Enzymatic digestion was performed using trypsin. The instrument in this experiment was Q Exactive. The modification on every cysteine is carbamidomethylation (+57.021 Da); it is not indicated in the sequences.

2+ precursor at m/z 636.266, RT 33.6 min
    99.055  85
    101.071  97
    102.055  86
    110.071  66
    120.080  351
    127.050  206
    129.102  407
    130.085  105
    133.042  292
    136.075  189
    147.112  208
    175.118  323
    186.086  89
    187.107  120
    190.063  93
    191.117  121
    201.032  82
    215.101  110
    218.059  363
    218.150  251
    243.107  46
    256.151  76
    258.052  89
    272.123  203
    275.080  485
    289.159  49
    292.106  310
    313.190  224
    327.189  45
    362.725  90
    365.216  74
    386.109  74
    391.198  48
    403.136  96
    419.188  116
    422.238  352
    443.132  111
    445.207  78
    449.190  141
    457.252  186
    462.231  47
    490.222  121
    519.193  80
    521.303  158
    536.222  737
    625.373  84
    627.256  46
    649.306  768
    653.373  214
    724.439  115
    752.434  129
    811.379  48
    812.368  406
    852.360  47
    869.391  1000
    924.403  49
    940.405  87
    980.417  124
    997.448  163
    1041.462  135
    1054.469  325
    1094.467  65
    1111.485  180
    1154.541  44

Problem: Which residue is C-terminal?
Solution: Arginine, i.e. R.

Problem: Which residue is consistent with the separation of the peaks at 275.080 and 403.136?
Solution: A residue mass of 128.059, that of glutamine (Q), matches the observed gap of 128.056.

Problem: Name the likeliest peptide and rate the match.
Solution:
- CGGQGYLSCNR, probability 0.99

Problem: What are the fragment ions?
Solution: 101.071 [imm(Q)], 133.042 [a_1], 136.075 [imm(Y)], 175.118 [y_1], 186.086 [int(GQ)], 190.063 [a_2], 218.059 [b_2], 243.107 [int(GGQ)], 275.080 [b_3], 289.159 [y_2], 386.109 [b_4-17], 403.136 [b_4], 443.132 [b_5-17], 449.190 [y_3], 462.231 [int(QGYL)], 490.222 [y_8-18^2], 519.193 [y_4-17], 536.222 [y_4], 627.256 [precursor-18^2], 649.306 [y_5], 812.368 [y_6], 852.360 [y_7-17], 869.391 [y_7], 980.417 [y_8-17], 997.448 [y_8], 1054.469 [y_9], 1094.467 [y_10-17], 1111.485 [y_10]

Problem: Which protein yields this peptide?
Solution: E1.3.3.6 (MEDL_4434, A0A8S3Q1E4), residues 103 to 113.

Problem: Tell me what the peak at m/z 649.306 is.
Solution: m/z 649.306 is y_5: the last 5 residues (LSCNR), charge 1+.

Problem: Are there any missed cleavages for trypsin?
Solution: The peptide contains none.